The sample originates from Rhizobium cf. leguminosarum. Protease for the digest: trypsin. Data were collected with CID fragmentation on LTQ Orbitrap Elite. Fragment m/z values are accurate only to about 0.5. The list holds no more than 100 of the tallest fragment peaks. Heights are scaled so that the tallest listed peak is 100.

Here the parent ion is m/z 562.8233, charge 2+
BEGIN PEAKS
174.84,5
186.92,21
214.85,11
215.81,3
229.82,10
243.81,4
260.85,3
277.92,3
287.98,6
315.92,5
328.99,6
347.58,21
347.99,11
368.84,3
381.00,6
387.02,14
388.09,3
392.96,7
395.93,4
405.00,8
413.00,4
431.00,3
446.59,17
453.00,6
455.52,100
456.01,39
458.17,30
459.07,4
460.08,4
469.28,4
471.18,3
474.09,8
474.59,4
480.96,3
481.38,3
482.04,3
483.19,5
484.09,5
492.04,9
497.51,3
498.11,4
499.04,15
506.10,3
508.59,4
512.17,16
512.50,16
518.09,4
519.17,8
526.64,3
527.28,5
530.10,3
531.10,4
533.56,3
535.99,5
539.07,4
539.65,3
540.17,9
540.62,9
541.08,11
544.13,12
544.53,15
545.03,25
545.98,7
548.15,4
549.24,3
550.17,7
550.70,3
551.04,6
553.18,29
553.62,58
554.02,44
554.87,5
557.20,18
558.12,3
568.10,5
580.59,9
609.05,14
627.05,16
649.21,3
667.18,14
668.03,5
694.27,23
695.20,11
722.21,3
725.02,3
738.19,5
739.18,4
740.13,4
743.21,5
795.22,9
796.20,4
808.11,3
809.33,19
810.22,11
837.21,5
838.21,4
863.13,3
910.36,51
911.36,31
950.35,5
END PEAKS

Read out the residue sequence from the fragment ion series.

The precursor at m/z 562.8233, charge 2+, has a neutral mass of 1123.632 Da.

y ions in order from the C-terminus, measured from water plus a proton (19.018):
y? 387.02: +368.00 = a stretch that the mass alone does not identify
y? 458.17: +71.15 = A
y? 557.20: +99.03 = V
y? 694.27: +137.07 = H
y? 809.33: +115.06 = D
y? 910.36: +101.03 = T
Mass difference, last y ion to MH+: 214.28 = maybe D + V, or L/I + T; order not shown

Beginning at a proton (1.007), read the b ions from the N-terminus:
b2 214.85: +213.84 = maybe D + V, or L/I + T; order not shown
b4 431.00: +216.15 = maybe D + T, or E + S; order not shown
b5 568.10: +137.10 = H
b6 667.18: +99.08 = V
b7 738.19: +71.01 = A
b8 837.21: +99.02 = V
b9 950.35: +113.14 = L/I
How far from the last b ion to MH+ minus water? 156.28 = R

Partial sequence: <213.84>TDHVAVLR. L = Leu or Ile.

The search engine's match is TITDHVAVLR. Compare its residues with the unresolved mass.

- TI: calculated 214.132, observed 213.84
Its calculated mass is 1123.635 Da, and the precursor gives 1123.632.

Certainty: secure, 99%
Fragment assignments:
455.52 → y8++
553.62 → precursor-H2O++
910.36 → y8+
911.36 → y8+ iso1
458.17 → y4+
694.27 → y6+
186.92 → a2+
347.58 → y6++
809.33 → y7+
557.20 → y5+
512.17 → y9++
667.18 → b6+
387.02 → y3+
810.22 → y7+ iso1
695.20 → y6+ iso1
214.85 → b2+
540.17 → y5-NH3+ or a5+
550.17 → b5-H2O+
668.03 → b6+ iso1
568.10 → b5+
950.35 → b9+
738.19 → b7+
837.21 → b8+
459.07 → y4+ iso1
413.00 → b4-H2O+
388.09 → y3+ iso1
649.21 → b6-H2O+
431.00 → b4+
558.12 → y5+ iso1